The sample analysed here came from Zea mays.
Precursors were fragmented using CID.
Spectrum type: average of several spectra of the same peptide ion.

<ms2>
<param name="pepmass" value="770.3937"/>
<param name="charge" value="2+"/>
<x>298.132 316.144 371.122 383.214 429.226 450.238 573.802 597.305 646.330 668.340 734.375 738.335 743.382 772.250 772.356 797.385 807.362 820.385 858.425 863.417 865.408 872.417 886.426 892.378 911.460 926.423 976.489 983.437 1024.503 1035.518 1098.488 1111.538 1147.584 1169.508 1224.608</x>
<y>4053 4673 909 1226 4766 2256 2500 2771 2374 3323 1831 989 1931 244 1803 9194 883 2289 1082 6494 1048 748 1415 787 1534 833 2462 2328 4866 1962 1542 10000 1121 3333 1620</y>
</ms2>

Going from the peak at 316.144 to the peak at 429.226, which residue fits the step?
Gap 113.082: leucine or isoleucine (L/I), residue mass 113.084.

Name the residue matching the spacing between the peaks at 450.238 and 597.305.
Gap 147.067: phenylalanine (F), residue mass 147.068.

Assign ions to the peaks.
  450.238 y4
  597.305 y5
  668.340 y6
  797.385 y7
  1024.503 y9
  1111.538 y10
  1224.608 y11
  316.144 b3
  429.226 b4
  743.382 b7
  872.417 b8
  298.132 b3-18
  926.423 b9-17

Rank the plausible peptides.
- DVTISNLEAFFAGR | 0.99

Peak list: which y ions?
y4, y5, y6, y7, y9, y10 and y11.